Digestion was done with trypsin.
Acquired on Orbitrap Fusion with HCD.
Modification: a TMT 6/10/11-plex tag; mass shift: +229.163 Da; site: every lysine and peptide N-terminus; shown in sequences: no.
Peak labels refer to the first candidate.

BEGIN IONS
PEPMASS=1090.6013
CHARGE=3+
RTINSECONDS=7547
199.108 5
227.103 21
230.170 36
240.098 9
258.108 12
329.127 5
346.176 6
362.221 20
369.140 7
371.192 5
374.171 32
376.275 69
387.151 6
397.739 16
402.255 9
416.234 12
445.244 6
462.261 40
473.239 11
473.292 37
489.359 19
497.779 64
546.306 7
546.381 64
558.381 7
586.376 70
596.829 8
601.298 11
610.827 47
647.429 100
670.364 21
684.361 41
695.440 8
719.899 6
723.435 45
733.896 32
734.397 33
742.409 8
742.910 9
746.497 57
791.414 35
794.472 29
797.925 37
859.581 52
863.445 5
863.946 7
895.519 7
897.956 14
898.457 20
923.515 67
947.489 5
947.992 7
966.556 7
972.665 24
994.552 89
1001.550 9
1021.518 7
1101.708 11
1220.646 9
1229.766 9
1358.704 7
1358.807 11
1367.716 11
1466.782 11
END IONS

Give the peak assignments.
* 376.275 = y(1)+ +K
* 489.359 = y(2)+ +I
* 546.381 = y(3)+ +G
* 647.429 = y(4)+ +T
* 746.497 = y(5)+ +V
* 859.581 = y(6)+ +L
* 972.665 = y(7)+ +I
* 1101.708 = y(8)+ +E
* 1229.766 = y(9)+ +Q
* 1358.807 = y(10)+ +E
* 402.255 = b(2)+ +TA
* 473.292 = b(3)+ +A
* 586.376 = b(4)+ +I
* 723.435 = b(5)+ +H
* 362.221 = b(5)++
* 794.472 = b(6)+ +A
* 397.739 = b(6)++
* 923.515 = b(7)+ +E
* 462.261 = b(7)++
* 994.552 = b(8)+ +A
* 497.779 = b(8)++
* 546.306 = b(9)++ +P
* 1220.646 = b(10)+ +E
* 610.827 = b(10)++
* 1367.716 = b(11)+ +F
* 684.361 = b(11)++
* 1466.782 = b(12)+ +V
* 733.896 = b(12)++
* 797.925 = b(13)++ +Q
* 863.445 = b(14)++ +M
* 897.956 = b(15)-H2O++
* 947.489 = b(16)-H2O++
* 558.381 = a(4)+
* 695.440 = a(5)+
* 895.519 = a(7)+
* 966.556 = a(8)+
* 199.108 = internal-PE-CO
* 227.103 = internal-PE
* 240.098 = internal-EQ-H2O
* 258.108 = internal-EQ
* 369.140 = internal-EQE-H2O
* 371.192 = internal-QEI
* 374.171 = internal-PEF
* 387.151 = internal-EQE
* 473.239 = internal-PEFV
* 601.298 = internal-PEFVQ
* 230.170 = whole tag
* 734.397 = b(12)++ M+1
* 863.946 = b(14)++ M+1
* 898.457 = b(15)-H2O++ M+1
* 947.992 = b(16)-H2O++ M+1

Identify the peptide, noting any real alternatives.
TAAIHAEAPEFVQMSVEQEILVTGIK (confidence 0.99)

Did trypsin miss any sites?
Missed sites: 0.